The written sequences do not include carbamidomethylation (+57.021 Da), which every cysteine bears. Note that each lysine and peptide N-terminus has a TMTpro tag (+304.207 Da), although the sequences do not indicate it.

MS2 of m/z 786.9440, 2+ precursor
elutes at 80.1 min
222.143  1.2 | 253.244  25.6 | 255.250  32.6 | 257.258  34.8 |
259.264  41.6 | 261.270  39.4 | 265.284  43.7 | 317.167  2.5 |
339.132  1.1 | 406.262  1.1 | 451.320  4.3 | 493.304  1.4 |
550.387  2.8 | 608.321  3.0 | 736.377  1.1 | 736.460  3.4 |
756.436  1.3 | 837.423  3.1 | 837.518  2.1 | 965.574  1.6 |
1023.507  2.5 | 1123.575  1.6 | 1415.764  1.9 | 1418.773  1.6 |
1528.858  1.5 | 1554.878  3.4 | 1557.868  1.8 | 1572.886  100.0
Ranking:
1) TSDQTWVK 90%
Modified residues: only the fixed ones
Molecular formula: C58[13C]14H115N13[15N]4O21
Calculated monoisotopic mass: 1571.8805 Da
Precursor error: -4.5 ppm
Backbone bonds with an ion: 6 of 7
Neutral mass: 1571.873 Da
Annotation:
* 406.262 = b1
* 451.320 = y1
* 550.387 = y2
* 608.321 = b3
* 736.377 = b4
* 736.460 = y3
* 837.423 = b5
* 837.518 = y4
* 965.574 = y5
* 1023.507 = b6
* 1572.886 = precursor

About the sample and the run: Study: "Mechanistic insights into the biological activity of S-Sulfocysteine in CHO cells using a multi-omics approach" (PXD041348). This one is from Cricetulus griseus. Recorded for this sample: run type: fraction series; strain: CHO-K1 GS; material: cells; extract: tryptic peptides, high pH reversed-phase fraction; fraction: fraction 3. For digestion, trypsin was used. Instrument used: timsTOF Pro.